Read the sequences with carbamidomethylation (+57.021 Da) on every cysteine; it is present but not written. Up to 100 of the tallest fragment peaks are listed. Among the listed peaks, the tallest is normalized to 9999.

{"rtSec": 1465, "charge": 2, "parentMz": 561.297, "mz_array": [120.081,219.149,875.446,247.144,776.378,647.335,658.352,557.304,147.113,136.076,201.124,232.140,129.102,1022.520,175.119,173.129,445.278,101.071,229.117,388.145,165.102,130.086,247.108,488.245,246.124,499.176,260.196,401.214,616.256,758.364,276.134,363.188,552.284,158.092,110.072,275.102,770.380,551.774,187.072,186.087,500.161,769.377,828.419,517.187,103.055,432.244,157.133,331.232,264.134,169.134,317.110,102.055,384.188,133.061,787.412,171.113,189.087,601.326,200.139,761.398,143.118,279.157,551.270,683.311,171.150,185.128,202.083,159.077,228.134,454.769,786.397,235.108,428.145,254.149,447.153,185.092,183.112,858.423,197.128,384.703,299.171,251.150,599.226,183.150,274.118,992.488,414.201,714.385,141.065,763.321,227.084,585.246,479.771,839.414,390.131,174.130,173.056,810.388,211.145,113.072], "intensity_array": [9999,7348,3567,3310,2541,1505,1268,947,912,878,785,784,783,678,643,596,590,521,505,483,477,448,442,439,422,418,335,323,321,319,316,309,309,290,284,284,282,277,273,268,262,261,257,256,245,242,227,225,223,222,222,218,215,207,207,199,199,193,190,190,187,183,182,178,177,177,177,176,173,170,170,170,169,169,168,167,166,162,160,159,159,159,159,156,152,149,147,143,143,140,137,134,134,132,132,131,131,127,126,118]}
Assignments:
147.113,y1 +K
260.196,y2 +L
331.232,y3 +A
445.278,y4 +N
647.335,y6 +SD
776.378,y7 +E
875.446,y8 +V
1022.520,y9 +F
247.144,b2 +VF
129.102,y1-H2O
130.086,y1-NH3
758.364,y7-H2O
858.423,y8-NH3
219.149,a2
157.133,AL-CO internal
158.092,NA-CO internal
185.128,AL internal
186.087,NA internal
201.124,VE-CO internal
229.117,VE internal
299.171,NAL internal
317.110,SDN internal
388.145,SDNA internal
414.201,DNAL internal
102.055,immonium E
120.081,immonium F
Interpretation: VFVESDNALK
Posterior probability: 99%
Modified residues: none; Theoretical neutral mass: 1120.5764 Da; Intensity explained: 64%; Backbone bonds with an ion: 8 of 9; Measured neutral mass: 1120.579 Da

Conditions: Enzyme used for proteolysis: trypsin. The mass spectrometer used was Q Exactive HF, with HCD as the fragmentation method.